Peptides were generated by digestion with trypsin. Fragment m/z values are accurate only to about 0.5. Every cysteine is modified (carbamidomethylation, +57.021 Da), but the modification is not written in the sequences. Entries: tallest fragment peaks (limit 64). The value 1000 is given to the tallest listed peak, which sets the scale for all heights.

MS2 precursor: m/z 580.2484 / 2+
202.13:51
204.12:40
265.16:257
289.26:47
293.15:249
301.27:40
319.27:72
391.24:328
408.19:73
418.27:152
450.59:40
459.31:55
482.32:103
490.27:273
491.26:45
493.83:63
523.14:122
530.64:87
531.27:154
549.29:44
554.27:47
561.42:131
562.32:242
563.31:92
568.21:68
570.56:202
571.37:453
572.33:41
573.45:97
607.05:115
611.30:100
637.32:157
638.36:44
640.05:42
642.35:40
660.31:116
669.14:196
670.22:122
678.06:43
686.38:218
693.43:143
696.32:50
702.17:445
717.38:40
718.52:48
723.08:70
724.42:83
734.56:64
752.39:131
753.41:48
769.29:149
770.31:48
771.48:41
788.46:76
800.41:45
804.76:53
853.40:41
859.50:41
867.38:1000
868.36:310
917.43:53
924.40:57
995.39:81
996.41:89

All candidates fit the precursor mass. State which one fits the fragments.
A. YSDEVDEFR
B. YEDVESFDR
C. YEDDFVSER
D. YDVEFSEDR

C, which is YEDDFVSER.

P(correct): 99%
Annotated peaks:
a2: 265.16
b2: 293.15
y5 2+: 319.27
y3: 391.24
b3: 408.19
y4: 490.27
y4 M+1: 491.26
b4: 523.14
prec-H2O 2+: 571.37
y5: 637.32
y5 M+1: 638.36
y6: 752.39
y6 M+1: 753.41
b6: 769.29
b6 M+1: 770.31
y7: 867.38
y7 M+1: 868.36
y8: 996.41